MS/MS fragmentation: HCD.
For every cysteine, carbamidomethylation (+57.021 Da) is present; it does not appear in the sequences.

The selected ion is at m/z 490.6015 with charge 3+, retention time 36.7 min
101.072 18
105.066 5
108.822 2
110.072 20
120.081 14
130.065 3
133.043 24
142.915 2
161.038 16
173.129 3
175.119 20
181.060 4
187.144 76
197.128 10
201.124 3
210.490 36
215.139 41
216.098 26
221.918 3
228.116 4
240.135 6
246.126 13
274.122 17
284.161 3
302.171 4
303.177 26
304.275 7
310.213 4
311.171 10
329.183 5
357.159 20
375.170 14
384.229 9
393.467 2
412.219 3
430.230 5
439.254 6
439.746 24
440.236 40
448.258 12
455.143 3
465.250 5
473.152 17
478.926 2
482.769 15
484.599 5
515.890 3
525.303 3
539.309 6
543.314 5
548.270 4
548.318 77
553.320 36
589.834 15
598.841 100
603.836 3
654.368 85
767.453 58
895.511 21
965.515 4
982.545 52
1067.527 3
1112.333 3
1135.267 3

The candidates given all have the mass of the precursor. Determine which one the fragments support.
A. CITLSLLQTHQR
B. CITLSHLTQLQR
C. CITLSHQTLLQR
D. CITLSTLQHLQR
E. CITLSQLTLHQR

Final answer: E, CITLSQLTLHQR.

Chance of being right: 99%
Fragment matches:
* 101.072 = Imm-Q
* 110.072 = Imm-H
* 133.043 = a1+
* 173.129 = LS-CO internal
* 175.119 = y1+
* 187.144 = IT-CO internal
* 197.128 = IT-H2O internal
* 201.124 = LS internal
* 215.139 = IT internal
* 216.098 = SQ internal
* 246.126 = a2+
* 274.122 = b2+
* 284.161 = TLS-H2O internal
* 302.171 = TLS internal
* 303.177 = y2+
* 311.171 = LSQ-H2O internal
* 329.183 = LSQ internal
* 357.159 = b3-H2O+
* 375.170 = b3+
* 384.229 = y6++
* 430.230 = TLSQ internal
* 439.254 = y7-H2O++
* 439.746 = y7-NH3++
* 440.236 = y3+
* 448.258 = y7++
* 482.769 = y8-H2O++
* 484.599 = precursor-H2O+++
* 539.309 = y9-H2O++
* 548.318 = y9++
* 553.320 = y4+
* 589.834 = y10-H2O++
* 598.841 = y10++
* 654.368 = y5+
* 767.453 = y6+
* 895.511 = y7+
* 965.515 = y8-NH3+
* 982.545 = y8+